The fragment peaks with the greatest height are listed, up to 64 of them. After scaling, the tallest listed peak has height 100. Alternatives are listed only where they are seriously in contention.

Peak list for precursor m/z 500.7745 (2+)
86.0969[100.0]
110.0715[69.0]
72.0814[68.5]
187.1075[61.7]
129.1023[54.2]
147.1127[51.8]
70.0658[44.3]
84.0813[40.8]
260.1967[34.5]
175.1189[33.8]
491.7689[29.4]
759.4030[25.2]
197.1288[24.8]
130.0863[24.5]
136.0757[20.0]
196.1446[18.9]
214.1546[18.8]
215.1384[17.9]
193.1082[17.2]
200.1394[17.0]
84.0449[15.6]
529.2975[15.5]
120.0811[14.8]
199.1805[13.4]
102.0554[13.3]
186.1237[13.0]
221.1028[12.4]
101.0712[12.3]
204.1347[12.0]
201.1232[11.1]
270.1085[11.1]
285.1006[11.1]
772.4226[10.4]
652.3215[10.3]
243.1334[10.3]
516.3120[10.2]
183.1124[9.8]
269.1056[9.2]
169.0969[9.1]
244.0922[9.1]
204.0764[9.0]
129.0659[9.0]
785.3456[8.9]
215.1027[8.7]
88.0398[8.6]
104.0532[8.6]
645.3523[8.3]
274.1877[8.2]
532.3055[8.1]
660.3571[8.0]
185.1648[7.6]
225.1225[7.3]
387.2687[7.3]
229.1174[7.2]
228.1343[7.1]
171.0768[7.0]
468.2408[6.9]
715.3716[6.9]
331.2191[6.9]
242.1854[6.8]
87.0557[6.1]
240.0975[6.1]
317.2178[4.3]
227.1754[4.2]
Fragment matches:
175.1189,y1+ +R
274.1877,y2+ +V
387.2687,y3+ +I
516.3120,y4+ +E
645.3523,y5+ +E
759.4030,y6+ +N
225.1225,b2-NH3+
101.0712,a1+
214.1546,a2+
491.7689,parent-H2O++
72.0814,immonium V
84.0449,immonium E-H2O
86.0969,immonium L/I
87.0557,immonium N
102.0554,immonium E
Peptide call: QINEEIVR
Confidence in the match: very strong
Calculated mass: 999.5349 Da
Matched intensity: 31%
Bond coverage: 6 of 7
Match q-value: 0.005
Order taken from the database: Q1-I2

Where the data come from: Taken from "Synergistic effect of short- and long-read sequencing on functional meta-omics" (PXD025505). Sample conditions: organism: human gut metagenome; material: feces; clinical group: healthy; extract: protein fraction from sequential DNA/RNA/protein extraction, in-gel tryptic digest. The digest was prepared with trypsin. Recorded on Q Exactive HF.